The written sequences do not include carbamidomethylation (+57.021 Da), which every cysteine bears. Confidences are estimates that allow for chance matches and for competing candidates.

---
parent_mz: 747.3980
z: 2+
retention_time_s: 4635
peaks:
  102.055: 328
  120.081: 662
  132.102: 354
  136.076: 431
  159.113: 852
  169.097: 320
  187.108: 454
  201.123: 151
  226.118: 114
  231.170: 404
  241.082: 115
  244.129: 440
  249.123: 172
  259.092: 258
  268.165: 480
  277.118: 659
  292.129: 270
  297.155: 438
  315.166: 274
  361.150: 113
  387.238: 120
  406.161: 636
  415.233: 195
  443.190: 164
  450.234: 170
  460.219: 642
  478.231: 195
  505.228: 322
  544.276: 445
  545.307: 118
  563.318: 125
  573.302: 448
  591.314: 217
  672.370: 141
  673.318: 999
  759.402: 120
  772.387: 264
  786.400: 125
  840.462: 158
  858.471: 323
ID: SVGAYLPAVFEEVL (prob. 99%)
Modifications: none
Theoretical neutral mass: 1492.7813 Da
Precursor error: +0.1 ppm
Cleavages seen: 9 of 13
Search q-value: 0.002
Precursor neutral mass: 1492.781 Da
Order taken from the database: S1-V2, P7-A8, F10-E12
Annotation: 102.06 E immonium | 120.08 F immonium | 132.10 y1 | 136.08 Y immonium | 159.11 a2 | 169.10 b2-H2O | 187.11 b2 | 226.12 b3-H2O | 231.17 y2 | 241.08 internal-EE-H2O | 244.13 b3 | 249.12 internal-FE-CO | 259.09 internal-EE | 268.17 internal-PAV | 277.12 internal-FE | 292.13 internal-GAY | 297.16 b4-H2O | 315.17 b4 | 406.16 internal-FEE | 415.23 internal-PAVF | 450.23 a5 | 460.22 b5-H2O | 478.23 b5 | 505.23 internal-VFEE | 544.28 internal-PAVFE | 563.32 a6 | 573.30 b6-H2O | 591.31 b6 | 673.32 internal-PAVFEE | 759.40 b8 | 840.46 b9-H2O | 858.47 b9

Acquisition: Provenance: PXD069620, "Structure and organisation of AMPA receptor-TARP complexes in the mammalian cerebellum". Species: Sus scrofa domesticus. Experimental condition: material: cerebellar synaptosome AMPA receptor complexes; treatment: GluA4 nanobody (Nb74) pull-down. Protein cleavage by trypsin. The fragmentation method was HCD, and the measurements were made on Q Exactive Plus.